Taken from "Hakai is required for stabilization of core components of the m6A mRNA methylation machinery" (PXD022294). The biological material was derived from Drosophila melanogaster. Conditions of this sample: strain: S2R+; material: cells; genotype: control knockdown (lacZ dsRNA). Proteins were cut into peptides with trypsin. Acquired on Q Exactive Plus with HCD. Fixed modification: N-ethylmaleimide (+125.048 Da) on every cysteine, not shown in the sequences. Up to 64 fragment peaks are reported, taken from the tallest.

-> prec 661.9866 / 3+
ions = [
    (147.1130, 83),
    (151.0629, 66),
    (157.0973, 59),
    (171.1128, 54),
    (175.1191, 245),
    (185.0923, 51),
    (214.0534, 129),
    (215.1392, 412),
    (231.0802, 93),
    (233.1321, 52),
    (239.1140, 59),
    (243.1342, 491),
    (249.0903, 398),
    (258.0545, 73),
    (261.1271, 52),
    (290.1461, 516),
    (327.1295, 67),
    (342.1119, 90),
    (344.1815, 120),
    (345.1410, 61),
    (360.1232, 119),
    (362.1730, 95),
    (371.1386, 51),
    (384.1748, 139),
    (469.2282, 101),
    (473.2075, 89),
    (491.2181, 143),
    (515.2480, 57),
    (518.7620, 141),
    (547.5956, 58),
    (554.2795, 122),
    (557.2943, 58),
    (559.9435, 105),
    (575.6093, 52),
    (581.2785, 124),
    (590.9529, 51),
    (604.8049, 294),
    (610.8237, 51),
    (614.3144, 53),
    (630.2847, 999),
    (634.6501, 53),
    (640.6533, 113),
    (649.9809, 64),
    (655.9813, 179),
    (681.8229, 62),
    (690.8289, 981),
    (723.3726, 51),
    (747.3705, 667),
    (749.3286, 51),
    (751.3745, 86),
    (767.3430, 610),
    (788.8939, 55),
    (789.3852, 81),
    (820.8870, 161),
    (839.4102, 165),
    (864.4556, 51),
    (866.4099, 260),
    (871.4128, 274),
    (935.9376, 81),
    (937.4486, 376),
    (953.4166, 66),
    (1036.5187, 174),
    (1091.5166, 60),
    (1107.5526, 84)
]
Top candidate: IETM[Oxidation]LGDTAVAVHPQDDR (99%)
Mods: oxidation on M4
Monoisotopic mass: 1982.9368 Da
Error: +0.6 ppm
Cleavages seen: 14 of 17
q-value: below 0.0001
Measured neutral mass: 1982.938 Da
Stretches of unproven order: G6-D7, P14-D16
Ions assigned:
175.1191: y1 +R
290.1461: y2 +D
630.2847: y5 +PQD
767.3430: y6 +H
384.1748: y6 2+
866.4099: y7 +V
937.4486: y8 +A
469.2282: y8 2+
1036.5187: y9 +V
518.7620: y9 2+
1107.5526: y10 +A
554.2795: y10 2+
604.8049: y11 2+ +T
690.8289: y13 2+ +GD
747.3705: y14 2+ +L
820.8870: y15 2+ +M[Oxidation]
547.5956: y15 3+
871.4128: y16 2+ +T
581.2785: y16 3+
935.9376: y17 2+ +E
243.1342: b2 +IE
344.1815: b3 +T
491.2181: b4 +M[Oxidation]
749.3286: y6-H2O
681.8229: y13-H2O 2+
788.8939: y15-CH4SO 2+
839.4102: y16-CH4SO 2+
473.2075: b4-H2O
215.1392: a2
640.6533: precursor-CH4SO 3+
655.9813: precursor-H2O 3+
171.1128: int LG
231.0802: int TM[Oxidation]-H2O
233.1321: int M[Oxidation]L-CO
249.0903: int TM[Oxidation]
261.1271: int M[Oxidation]L
345.1410: int GDTA
362.1730: int TM[Oxidation]L